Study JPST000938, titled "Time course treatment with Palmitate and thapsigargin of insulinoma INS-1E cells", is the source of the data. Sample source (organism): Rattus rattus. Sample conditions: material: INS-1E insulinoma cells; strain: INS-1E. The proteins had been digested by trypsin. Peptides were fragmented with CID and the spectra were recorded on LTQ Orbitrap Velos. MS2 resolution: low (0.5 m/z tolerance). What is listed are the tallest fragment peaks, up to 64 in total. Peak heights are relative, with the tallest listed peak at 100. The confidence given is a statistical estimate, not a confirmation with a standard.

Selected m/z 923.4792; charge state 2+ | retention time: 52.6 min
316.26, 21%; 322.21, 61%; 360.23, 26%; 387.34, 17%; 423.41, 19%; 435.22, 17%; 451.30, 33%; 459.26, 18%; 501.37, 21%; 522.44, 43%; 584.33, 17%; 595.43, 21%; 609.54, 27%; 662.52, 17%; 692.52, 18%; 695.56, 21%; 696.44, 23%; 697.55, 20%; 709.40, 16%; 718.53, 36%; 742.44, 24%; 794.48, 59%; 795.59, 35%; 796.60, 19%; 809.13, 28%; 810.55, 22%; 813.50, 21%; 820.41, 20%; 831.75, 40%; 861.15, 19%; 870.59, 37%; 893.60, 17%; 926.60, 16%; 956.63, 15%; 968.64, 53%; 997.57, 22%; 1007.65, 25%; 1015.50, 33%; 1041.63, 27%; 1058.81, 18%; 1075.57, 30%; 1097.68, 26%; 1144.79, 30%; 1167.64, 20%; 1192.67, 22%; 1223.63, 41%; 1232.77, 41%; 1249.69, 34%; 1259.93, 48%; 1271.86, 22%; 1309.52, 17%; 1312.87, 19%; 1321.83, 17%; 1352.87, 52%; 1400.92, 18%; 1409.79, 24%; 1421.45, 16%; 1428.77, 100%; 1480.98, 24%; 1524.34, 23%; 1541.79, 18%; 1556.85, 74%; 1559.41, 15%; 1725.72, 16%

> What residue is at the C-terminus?
A, that is, alanine.

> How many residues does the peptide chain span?
Number of residues: 14.

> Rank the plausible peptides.
1. [iTRAQ8plex]-LTQALDNYEGFSLA, almost certain, 99%

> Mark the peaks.
m/z 501.37: b2-H2O
m/z 718.53: b4
m/z 813.50: b5-H2O
m/z 831.75: b5
m/z 997.57: y9-H2O
m/z 1015.50: y9
m/z 1223.63: b8
m/z 1352.87: b9
m/z 1409.79: b10
m/z 1428.77: y13
m/z 1556.85: b11